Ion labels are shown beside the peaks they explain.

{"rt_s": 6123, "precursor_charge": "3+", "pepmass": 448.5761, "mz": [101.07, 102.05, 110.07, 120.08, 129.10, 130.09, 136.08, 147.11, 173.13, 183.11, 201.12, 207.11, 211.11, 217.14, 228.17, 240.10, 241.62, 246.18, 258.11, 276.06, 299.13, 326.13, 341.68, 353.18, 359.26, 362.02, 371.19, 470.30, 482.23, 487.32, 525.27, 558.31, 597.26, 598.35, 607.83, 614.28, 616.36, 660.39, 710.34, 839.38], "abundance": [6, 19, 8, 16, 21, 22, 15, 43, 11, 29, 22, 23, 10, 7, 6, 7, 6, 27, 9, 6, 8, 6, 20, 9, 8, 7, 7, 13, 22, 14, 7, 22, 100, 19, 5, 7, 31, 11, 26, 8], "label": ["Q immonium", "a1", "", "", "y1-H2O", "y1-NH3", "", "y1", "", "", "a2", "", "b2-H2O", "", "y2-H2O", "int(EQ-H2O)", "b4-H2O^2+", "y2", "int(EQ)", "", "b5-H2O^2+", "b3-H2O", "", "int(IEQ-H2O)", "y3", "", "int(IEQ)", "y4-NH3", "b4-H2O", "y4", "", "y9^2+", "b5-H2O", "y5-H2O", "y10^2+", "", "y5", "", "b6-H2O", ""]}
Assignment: EVDRDIEQIVK
Posterior probability: 99%
Modifications: none; Chemical formula: C57H98N16O21; Calculated monoisotopic mass: 1342.7092 Da; Share of listed intensity explained: 74%; Bonds covered: 7 of 10; Taxon: Homo sapiens; Residues the ladder does not order: D3-I6

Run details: Organism of origin: Homo sapiens. Sample details: material: colorectal tissue, microdissected cells (FFPE); clinical group: normal mucosa. Proteolysis: trypsin. Which fragmentation method? HCD.